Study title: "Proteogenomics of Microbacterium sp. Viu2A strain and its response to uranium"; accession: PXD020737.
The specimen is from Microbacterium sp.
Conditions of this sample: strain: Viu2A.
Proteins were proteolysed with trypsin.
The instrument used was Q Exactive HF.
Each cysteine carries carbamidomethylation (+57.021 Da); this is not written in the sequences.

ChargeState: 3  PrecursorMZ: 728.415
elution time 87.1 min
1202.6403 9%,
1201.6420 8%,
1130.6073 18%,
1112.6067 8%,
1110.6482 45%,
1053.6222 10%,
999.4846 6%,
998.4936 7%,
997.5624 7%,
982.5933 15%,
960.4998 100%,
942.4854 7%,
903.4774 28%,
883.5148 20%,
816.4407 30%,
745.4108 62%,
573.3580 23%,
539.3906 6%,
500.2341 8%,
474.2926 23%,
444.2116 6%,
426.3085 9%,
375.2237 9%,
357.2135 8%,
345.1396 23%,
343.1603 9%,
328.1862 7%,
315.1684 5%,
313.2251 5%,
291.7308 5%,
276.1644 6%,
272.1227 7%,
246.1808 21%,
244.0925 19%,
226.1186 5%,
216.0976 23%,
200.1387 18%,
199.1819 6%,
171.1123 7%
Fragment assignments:
246.1808	y2
375.2237	y3
474.2926	y4
573.3580	y5
745.4108	y7
816.4407	y8
903.4774	y9
960.4998	y10
1130.6073	y12
1201.6420	y13
200.1387	b2
313.2251	b3
426.3085	b4
539.3906	b5
883.5148	b8
982.5933	b9
1053.6222	b10
1110.6482	b11
357.2135	y3-H2O
942.4854	y10-H2O
1112.6067	y12-H2O
171.1123	internal VA
216.0976	internal TN
244.0925	internal NE
272.1227	internal GDV
315.1684	internal GLGS
328.1862	internal VVE
343.1603	internal NEV
345.1396	internal TNE
444.2116	internal TNEV
1202.6403	y13 M+1
Matches:
1. AKLILTNEVAGLGSAGDVVEVK [99%]
Modifications: none
Molecular formula: C96H167N25O32
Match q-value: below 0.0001
Source protein: 50S ribosomal protein L9 (rplI, A0ACD4B6M7)
Position in protein: 2-23
Measured neutral mass: 2182.223 Da